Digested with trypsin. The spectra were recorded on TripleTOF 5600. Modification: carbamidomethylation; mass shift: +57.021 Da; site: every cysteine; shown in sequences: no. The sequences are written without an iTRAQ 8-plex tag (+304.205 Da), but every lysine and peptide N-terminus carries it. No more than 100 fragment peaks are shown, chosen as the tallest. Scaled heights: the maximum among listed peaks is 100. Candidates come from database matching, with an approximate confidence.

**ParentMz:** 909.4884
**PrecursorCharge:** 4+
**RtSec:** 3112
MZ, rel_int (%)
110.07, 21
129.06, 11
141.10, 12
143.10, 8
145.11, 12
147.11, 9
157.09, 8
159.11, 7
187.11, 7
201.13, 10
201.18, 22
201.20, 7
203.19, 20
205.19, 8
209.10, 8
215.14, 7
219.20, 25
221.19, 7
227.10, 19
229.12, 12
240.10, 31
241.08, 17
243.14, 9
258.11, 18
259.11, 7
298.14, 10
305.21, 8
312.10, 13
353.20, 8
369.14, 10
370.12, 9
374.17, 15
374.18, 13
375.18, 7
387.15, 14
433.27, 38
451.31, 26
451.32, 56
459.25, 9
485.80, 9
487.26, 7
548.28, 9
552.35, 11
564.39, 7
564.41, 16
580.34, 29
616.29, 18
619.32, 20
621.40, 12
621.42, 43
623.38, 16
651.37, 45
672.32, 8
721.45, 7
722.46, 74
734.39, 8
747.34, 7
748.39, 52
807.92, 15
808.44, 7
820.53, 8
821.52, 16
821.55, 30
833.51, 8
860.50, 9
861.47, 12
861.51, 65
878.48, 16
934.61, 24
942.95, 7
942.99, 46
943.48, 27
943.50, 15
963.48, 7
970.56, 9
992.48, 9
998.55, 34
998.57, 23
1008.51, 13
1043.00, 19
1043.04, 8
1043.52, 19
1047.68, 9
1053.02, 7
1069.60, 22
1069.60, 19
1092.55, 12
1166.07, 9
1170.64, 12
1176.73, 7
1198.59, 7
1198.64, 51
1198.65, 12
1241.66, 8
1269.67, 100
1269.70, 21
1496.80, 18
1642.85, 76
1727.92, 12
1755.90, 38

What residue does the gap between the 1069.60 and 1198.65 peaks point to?
Between the peaks lies a gap of 129.05, matching glutamate (E), for which the residue mass is 129.04.

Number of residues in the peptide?
27 amino acid residues.

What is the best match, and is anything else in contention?
QFAPIHAEAPEFIEMSVEQEILVTGIK
Assignment confidence: 99%
Alternative assignments: -

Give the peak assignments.
209.10	int(HA)
227.10	int(PE)
229.12	int(VE)
258.11	int(EQ)
298.14	int(EAP)
305.21	cleaved tag
369.14	int(EQE-H2O)
374.17	int(PEF)
387.15	int(EQE)
433.27	b1
451.32	y1
548.28	int(PIHAE)
552.35	a2
564.41	y2
580.34	b2
616.29	int(PEFIE)
619.32	int(PIHAEA)
621.42	y3
623.38	a3
651.37	b3
722.46	y4
747.34	int(PEFIEM)
748.39	b11^2+
821.55	y5
833.51	a5
861.51	b5
878.48	b13^2+
934.61	y6
942.99	b14^2+
998.57	b6
1008.51	b15^2+
1043.04	b16-H2O^2+
1043.52	b16-NH3^2+
1069.60	b7
1092.55	b17-H2O^2+
1166.07	b18^2+
1176.73	y8
1198.65	b8
1269.70	b9
1642.85	b12
1755.90	b13

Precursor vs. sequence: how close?
With a calculated m/z of 909.4967, the error comes to -9.1 ppm.

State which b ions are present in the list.
b1, b2, b3, b5, b6, b7, b8, b9, b11, b12, b13, b14, b15 and b18.